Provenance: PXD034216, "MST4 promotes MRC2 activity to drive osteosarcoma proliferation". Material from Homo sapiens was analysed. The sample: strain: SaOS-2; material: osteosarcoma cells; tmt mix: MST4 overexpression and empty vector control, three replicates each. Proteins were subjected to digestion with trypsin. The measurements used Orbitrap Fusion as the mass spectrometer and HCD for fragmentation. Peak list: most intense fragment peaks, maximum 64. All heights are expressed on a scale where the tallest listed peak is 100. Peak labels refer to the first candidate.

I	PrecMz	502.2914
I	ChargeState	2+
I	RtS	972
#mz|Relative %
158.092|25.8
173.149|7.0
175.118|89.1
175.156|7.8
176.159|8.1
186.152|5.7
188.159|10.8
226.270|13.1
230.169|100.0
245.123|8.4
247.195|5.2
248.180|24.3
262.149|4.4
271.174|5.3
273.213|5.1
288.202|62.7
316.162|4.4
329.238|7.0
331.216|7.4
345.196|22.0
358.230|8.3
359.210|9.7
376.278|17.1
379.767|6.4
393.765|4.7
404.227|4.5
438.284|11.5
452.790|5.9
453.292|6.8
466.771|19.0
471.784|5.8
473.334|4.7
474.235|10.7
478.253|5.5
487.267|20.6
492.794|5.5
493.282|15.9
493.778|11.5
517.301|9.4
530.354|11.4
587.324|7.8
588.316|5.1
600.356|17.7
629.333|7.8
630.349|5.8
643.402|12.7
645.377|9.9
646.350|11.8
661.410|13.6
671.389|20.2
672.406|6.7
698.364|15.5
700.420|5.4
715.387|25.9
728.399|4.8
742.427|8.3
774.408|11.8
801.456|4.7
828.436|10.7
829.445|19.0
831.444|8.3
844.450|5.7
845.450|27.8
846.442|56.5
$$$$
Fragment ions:
230.17 → intact tag
175.12 → y1
158.09 → y1-NH3
487.27 → b2
671.39 → b4
600.36 → b3
493.28 → prec-H2O++
646.35 → y6
493.78 → prec-NH3++
517.30 → y5
245.12 → y2-NH3
742.43 → b5
358.23 → b1
629.33 → y6-NH3
404.23 → y4
316.16 → y3-NH3
262.15 → y2
Likeliest peptide: (tmt)-QELAASR, 98%
Modified residues: a TMT 6/10/11-plex tag on the N-terminus; Chemical formula: C39[13C]4H75N12[15N]O14; Theoretical neutral mass: 1002.5661 Da; Error: +2.1 ppm; Backbone bonds with an ion: 6 of 6; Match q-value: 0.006; Protein: TNFAIP3-interacting protein 2 (TNIP2, Q8NFZ5); Organism: Homo sapiens